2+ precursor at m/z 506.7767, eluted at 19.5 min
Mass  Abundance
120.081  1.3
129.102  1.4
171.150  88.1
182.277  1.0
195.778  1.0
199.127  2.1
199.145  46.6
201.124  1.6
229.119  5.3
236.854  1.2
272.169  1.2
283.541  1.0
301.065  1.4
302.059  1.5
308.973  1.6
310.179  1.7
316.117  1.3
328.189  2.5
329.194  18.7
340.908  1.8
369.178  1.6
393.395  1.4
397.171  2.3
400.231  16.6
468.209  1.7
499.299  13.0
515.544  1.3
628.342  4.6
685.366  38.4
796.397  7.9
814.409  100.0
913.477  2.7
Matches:
#1 VVEGEVAGPR	firm, 99%
Modifications: none | Elemental formula: C43H73N13O15 | Calculated monoisotopic mass: 1011.5349 Da | Mass error: +3.9 ppm | Matched intensity: 94% | Measured neutral mass: 1011.539 Da | Residues the ladder does not order: P9-R10
Peak assignments: y2 +PR = 272.17; y3 +G = 329.19; y4 +A = 400.23; y5 +V = 499.30; y6 +E = 628.34; y7 +G = 685.37; y8 +E = 814.41; y9 +V = 913.48; b2 +VV = 199.15; b3 +E = 328.19; y8-H2O = 796.40; b3-H2O = 310.18; a2 = 171.15; VE-CO internal = 201.12; VE internal = 229.12; EGE internal = 316.12

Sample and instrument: Origin (species): Homo sapiens. Fragmentation by HCD.